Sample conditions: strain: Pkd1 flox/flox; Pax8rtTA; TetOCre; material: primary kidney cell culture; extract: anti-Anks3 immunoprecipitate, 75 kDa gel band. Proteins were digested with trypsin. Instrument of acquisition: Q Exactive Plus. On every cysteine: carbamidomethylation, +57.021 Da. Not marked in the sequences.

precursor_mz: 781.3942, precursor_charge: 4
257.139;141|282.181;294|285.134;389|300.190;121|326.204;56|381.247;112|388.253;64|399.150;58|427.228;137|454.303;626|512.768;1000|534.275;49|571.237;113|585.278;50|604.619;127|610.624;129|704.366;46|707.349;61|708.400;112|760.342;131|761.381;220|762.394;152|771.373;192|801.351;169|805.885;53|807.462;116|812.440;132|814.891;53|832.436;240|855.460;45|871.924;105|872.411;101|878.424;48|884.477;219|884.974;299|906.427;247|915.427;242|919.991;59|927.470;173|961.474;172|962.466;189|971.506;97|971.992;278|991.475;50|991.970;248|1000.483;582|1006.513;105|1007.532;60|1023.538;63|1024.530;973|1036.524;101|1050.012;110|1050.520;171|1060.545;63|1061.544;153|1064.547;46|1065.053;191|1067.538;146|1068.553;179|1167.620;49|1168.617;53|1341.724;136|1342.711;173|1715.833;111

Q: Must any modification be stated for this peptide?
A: Yes, deamidation on N21.

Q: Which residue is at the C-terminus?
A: Lysine, i.e. K.

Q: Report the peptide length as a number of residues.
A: Length: 29 residues.

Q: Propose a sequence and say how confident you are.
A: HFSVNTDYPRPVQSNSLGVPN(deam)GETAPPLK
ID confidence: 98%
Close rivals: nothing close

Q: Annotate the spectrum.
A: {"a2": 257.139, "b2": 285.134, "internal PN(deam)GE": 399.150, "y4": 454.303, "y10++": 512.768, "internal PN(deam)GETA": 571.237, "b5": 585.278, "b16+++": 610.624, "b12++": 707.349, "b13++": 771.373, "b7": 801.351, "b14-H2O++": 805.885, "y8": 812.440, "b14++": 814.891, "b15++": 871.924, "b16-H2O++": 906.427, "b16++": 915.427, "y9": 927.470, "b18-H2O++": 991.475, "b18-NH3++": 991.970, "b18++": 1000.483, "y10-H2O": 1006.513, "y10": 1024.530, "b19++": 1050.012, "b19++ isotope": 1050.520}

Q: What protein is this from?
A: Tudor domain-containing protein 3 (Tdrd3, Q91W18), residues 567 to 595.

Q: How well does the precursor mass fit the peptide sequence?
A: Since the calculated m/z is 781.3940, the error works out to +0.3 ppm.

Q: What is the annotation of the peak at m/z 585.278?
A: The ion observed at m/z 585.278 is b5. It represents the first 5 residues (HFSVN), charge 1+.